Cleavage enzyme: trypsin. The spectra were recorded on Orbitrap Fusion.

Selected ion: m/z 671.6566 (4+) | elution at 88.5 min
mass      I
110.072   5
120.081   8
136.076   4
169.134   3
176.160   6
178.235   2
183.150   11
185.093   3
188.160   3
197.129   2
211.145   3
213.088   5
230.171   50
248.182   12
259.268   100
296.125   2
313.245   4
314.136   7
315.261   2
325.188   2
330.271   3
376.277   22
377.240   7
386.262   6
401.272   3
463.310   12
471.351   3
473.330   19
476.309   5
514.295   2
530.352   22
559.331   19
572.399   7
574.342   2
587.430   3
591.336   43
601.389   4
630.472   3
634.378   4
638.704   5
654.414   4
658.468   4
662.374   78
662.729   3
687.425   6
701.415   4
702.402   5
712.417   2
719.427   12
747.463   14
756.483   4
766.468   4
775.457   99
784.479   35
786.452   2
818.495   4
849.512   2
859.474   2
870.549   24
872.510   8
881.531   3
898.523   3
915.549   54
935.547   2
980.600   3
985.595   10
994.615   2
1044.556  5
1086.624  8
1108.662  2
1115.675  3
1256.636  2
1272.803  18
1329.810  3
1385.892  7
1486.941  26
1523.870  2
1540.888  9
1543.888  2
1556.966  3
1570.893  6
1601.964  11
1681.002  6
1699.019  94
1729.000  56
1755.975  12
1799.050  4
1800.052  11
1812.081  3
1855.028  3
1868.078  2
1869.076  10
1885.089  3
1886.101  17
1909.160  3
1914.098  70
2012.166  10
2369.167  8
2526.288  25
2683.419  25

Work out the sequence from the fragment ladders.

Precursor m/z 671.6566 at 4+ works out to 2682.597 Da neutral mass.

We read the y series from the C-terminus, starting from water plus a proton (19.018):
y1 376.277: +357.259 = K(+229.16)
y2 463.310: +87.033 = S
y4 719.427: +256.117 = a mass that would fit Q + Q
y5 818.495: +99.068 = V
y6 915.549: +97.054 = P
y7 1272.803: +357.254 = K(+229.16)
y8 1385.892: +113.089 = L/I
y9 1486.941: +101.049 = T
y10 1601.964: +115.023 = D
y11 1699.019: +97.055 = P
y13 1909.160: +210.141 = possibly L/I + P (order not shown)
Delta (MH+ - last y): 774.44 = an unresolved gap

The b series goes from the N-terminus, and its starting value is a proton (1.007):
b1 377.240: +376.233 = F with the terminal +229.16
b2 476.309: +99.069 = V
b3 591.336: +115.027 = D
b4 662.374: +71.038 = A
b5 775.457: +113.083 = L/I
b6 872.510: +97.053 = P
b7 985.595: +113.085 = L/I

So far the sequence reads (tmt)-FVDALPLPDTLK(tmt)PV[256.117 Da]SK(tmt), with masses in place of the unread parts. Read L as L or I.

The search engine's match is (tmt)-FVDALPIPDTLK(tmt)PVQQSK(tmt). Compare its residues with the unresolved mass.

QQ weighs 256.117, for the gap of 256.117.
Whole peptide: calculated 2682.593 Da, measured 2682.597.

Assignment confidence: confident
Annotation:
120.081 → Imm-F
169.134 → internal PV-CO
183.150 → internal LP-CO
185.093 → internal PD-CO
197.129 → internal PV
211.145 → internal LP
213.088 → internal PD
230.171 → cleaved tag
296.125 → internal PDT-H2O
314.136 → internal PDT
325.188 → internal PVQ
376.277 → y1
377.240 → b1
463.310 → y2
471.351 → internal LK(tmt)
476.309 → b2
572.399 → internal TLK(tmt)
574.342 → y3-NH3
591.336 → b3
634.378 → a4
662.374 → b4
687.425 → internal DTLK(tmt)
701.415 → y4-H2O
702.402 → y4-NH3
719.427 → y4
747.463 → a5
775.457 → b5
784.479 → internal PDTLK(tmt)
818.495 → y5
872.510 → b6
881.531 → internal PDTLK(tmt)P
898.523 → y6-NH3
915.549 → y6
985.595 → b7
1272.803 → y7
1385.892 → y8
1486.941 → y9
1601.964 → y10
1681.002 → y11-H2O
1699.019 → y11
1909.160 → y13